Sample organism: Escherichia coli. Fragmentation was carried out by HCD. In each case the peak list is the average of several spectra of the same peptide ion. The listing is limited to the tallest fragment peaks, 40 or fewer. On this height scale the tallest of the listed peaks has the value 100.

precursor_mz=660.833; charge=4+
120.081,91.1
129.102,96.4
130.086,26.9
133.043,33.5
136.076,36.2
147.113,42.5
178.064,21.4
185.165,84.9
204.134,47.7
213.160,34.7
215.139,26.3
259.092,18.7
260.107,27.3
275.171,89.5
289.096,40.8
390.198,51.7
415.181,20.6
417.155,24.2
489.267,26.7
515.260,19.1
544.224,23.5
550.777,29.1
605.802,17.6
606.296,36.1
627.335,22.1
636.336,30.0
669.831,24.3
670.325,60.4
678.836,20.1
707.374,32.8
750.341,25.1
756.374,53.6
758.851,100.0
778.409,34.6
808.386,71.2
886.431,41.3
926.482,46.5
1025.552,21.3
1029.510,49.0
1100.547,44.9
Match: LVDGLEEIGVVC(+57.02)QQAGGHAAFVDAGK
ID confidence: 0.99
Calculated monoisotopic mass: 2639.3014 Da
Cleavages seen: 18 of 25
Protein: Tryptophanase (tnaA, P0A853)
Protein positions: 341-366
Organism: Escherichia coli
Residues whose order the peaks leave open: L1-V2, D3-E6, G16-H18
Interpreted peaks: 120.081: imm F, 129.102: y1-H2O+, 130.086: y1-NH3+, 133.043: imm C(cam), 147.113: y1+, 185.165: a2+, 204.134: y2+, 213.160: b2+, 259.092: int EE, 260.107: int VC(+57.02), 275.171: y3+, 289.096: int C(+57.02)Q, 390.198: y4+, 415.181: int DGLE, 417.155: int C(+57.02)QQ, 489.267: y5+, 515.260: y11++, 550.777: y12++, 605.802: y13-H2O++, 606.296: y13-NH3++, 627.335: b6+, 636.336: y6+, 669.831: y14-H2O++, 670.325: y14-NH3++, 678.836: y14++, 707.374: y7+, 750.341: y15-NH3++, 756.374: b7+, 758.851: y15++, 778.409: y8+, 808.386: y16++, 886.431: y18++, 926.482: b9+, 1025.552: b10+, 1029.510: y11+, 1100.547: y12+